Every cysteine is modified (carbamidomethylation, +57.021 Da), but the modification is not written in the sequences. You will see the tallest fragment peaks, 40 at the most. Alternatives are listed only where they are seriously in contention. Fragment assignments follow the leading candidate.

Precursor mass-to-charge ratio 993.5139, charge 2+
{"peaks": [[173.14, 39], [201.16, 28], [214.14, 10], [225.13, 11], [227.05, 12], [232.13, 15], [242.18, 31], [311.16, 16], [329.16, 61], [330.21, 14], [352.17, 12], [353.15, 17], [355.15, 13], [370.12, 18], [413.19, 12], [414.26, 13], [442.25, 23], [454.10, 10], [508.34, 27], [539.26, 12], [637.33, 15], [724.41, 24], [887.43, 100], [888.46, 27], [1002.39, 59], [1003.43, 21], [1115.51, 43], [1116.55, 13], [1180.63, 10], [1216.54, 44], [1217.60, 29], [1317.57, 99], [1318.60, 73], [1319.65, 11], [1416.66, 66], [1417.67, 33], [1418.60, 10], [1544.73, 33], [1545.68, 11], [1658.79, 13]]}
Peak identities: y2 232.13, y4 508.34, y5 637.33, y6 724.41, y7 887.43, y8 1002.39, y9 1115.51, y10 1216.54, y11 1317.57, y12 1416.66, y13 1544.73, b2 201.16, b3 329.16, b4 442.25, y2-H2O 214.14, b3-H2O 311.16, a2 173.14, a4 414.26, y7 iso1 888.46, y8 iso1 1003.43, y9 iso1 1116.55, y10 iso1 1217.60, y11 iso1 1318.60, y12 iso1 1417.67, y13 iso1 1545.68
Leading candidate: SLQLQVTTLDYSEYLGR
Match confidence: firm
Modifications: none
Chemical formula: C88H140N22O30
Theoretical neutral mass: 1985.0106 Da
Bond coverage: 13 of 16
Protein: Large ribosomal subunit assembly factor BipA (bipA, Q10WE5)
Precursor neutral mass: 1985.013 Da
Order taken from the database: S1-L2, Y14-L15, G16-R17

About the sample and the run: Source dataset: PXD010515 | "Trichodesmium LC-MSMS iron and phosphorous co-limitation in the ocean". The material is from Trichodesmium erythraeum IMS101. The digestion used trypsin. MS used: Orbitrap Fusion. Fragments were measured at unit resolution, so match them within 0.5 m/z.